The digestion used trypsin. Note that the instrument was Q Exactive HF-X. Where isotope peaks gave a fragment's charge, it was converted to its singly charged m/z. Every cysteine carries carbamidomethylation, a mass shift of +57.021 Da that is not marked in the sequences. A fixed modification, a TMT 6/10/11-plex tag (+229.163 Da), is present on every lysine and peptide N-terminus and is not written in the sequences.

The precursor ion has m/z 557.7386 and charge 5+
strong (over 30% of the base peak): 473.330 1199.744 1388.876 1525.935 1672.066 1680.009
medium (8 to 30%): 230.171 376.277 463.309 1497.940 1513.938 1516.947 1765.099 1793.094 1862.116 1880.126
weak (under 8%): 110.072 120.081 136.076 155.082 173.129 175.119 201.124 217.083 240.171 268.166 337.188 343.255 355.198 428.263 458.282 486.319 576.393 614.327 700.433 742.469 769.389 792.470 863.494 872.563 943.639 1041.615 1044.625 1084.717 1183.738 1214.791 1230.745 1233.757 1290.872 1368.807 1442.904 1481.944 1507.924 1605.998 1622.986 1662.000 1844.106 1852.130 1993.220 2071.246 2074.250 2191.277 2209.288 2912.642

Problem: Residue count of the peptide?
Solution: Residue count: 17.

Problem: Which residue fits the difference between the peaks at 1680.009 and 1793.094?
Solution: Gap of 113.085 observed, consistent with residue mass 113.084 for leucine or isoleucine (L/I).

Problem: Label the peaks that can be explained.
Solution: y1 +K 376.28 | y2 +S 463.31 | y3 +L 576.39 | y5 +TD 792.47 | b6 1388.88 | b7 +H 1525.94 | b8 +P 1622.99 | b9 +G 1680.01 | b10 +I 1793.09 | b11 +S 1880.13 | b12 +I 1993.22 | b14 +TD 2209.29 | b7-H2O 1507.92 | b9-H2O 1662.00 | b11-H2O 1862.12 | b14-H2O 2191.28 | a7 1497.94 | a10 1765.10 | a11 1852.13 | internal PG 155.08 | internal IS-CO 173.13 | internal IS 201.12 | internal TD 217.08 | internal PGI 268.17 | internal PGIS 355.20 | imm(H) 110.07 | tag ion 230.17

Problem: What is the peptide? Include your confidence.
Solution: EKIKSDHPGISITDLSK (99%)